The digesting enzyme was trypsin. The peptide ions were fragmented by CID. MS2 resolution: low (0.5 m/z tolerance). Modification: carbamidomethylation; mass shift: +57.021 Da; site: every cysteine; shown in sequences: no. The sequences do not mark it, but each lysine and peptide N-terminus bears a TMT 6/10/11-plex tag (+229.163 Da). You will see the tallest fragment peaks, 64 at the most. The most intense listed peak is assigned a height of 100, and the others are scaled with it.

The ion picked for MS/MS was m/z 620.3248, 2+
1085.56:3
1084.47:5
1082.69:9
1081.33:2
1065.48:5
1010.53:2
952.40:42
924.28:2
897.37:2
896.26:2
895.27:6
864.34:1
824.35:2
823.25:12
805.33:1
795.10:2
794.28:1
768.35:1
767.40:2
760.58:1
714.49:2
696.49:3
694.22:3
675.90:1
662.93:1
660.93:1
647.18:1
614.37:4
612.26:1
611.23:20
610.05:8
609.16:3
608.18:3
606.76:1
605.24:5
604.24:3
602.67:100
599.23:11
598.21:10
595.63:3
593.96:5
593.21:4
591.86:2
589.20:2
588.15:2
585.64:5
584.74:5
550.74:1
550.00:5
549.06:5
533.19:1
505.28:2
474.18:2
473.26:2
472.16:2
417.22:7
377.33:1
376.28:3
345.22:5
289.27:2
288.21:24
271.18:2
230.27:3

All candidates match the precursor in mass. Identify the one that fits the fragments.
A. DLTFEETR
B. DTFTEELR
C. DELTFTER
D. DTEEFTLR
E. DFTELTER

The answer is B, DTFTEELR. Matches among the b and y ions: 3 for A, 11 for B, 4 for C, 6 for D and 5 for E.

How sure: high, 99%
What each peak is:
- 288.21: y2 +LR
- 417.22: y3 +E
- 895.27: y7
- 345.22: b1 +D
- 593.21: b3 +TF
- 694.22: b4 +T
- 823.25: b5 +E
- 952.40: b6 +E
- 1065.48: b7 +L
- 611.23: prec-H2O++
- 824.35: b5 iso1
- 896.26: y7 iso1